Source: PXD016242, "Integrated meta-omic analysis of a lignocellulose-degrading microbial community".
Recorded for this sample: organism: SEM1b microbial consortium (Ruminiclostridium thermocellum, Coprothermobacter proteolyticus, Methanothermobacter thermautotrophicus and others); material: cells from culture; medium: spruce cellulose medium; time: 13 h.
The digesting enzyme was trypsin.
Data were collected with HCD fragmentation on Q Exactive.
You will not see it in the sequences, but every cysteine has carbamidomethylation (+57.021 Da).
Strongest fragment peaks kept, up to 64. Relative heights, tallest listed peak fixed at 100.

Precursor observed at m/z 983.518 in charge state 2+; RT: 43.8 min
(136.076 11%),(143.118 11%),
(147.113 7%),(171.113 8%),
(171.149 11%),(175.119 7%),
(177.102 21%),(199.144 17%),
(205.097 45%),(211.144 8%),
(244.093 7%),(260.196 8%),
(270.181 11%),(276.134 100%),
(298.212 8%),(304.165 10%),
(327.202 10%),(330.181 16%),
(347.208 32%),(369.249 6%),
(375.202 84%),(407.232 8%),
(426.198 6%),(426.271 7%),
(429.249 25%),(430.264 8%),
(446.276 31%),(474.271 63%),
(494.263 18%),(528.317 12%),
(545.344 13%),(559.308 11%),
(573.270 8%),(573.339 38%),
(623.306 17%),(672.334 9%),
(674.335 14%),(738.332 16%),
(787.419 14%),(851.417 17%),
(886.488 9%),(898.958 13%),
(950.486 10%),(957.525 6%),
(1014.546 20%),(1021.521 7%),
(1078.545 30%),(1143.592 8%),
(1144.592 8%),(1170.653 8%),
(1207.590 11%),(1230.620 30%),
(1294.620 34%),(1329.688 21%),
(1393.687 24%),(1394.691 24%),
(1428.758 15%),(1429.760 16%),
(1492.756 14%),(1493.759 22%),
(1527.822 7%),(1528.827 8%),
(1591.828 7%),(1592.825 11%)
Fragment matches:
147.11	y1 +K
260.20	y2 +L
407.23	y3 +M[Oxidation]
494.26	y4 +S
623.31	y5 +E
738.33	y6 +D
851.42	y7 +L
950.49	y8 +V
1021.52	y9 +A
1078.55	y10 +G
1207.59	y11 +E
1294.62	y12 +S
1393.69	y13 +V
1492.76	y14 +V
1591.83	y15 +V
205.10	b2 +GF
276.13	b3 +A
375.20	b4 +V
474.27	b5 +V
573.34	b6 +V
430.26	y4-CH4SO
559.31	y5-CH4SO
674.34	y6-CH4SO
787.42	y7-CH4SO
886.49	y8-CH4SO
957.53	y9-CH4SO
1014.55	y10-CH4SO
1143.59	y11-CH4SO
1230.62	y12-CH4SO
1329.69	y13-CH4SO
1428.76	y14-CH4SO
1527.82	y15-CH4SO
177.10	a2
347.21	a4
446.28	a5
545.34	a6
143.12	int(AV-CO)
171.11	int(AV)
171.15	int(VV-CO)
199.14	int(VV)
270.18	int(AVV)
298.21	int(VVV)
369.25	int(AVVV)
1144.59	y11-CH4SO isotope
1394.69	y13 isotope
1429.76	y14-CH4SO isotope
1493.76	y14 isotope
1528.83	y15-CH4SO isotope
1592.83	y15 isotope
Shortlist: {"GFAVVVVSEGAVLDESM[Oxidation]LK": "99%"}
Modified residues: oxidation on M17
Molecular formula: C87H144N20O29S
Calculated mass: 1965.0129 Da
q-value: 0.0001
From protein: 6-phosphofructokinase 1 (Phosphofructokinase 1)(Phosphohexokinase 1) (ATP-PFK) (COPRO5265_0860, B5Y8V1)
Residues: 217-235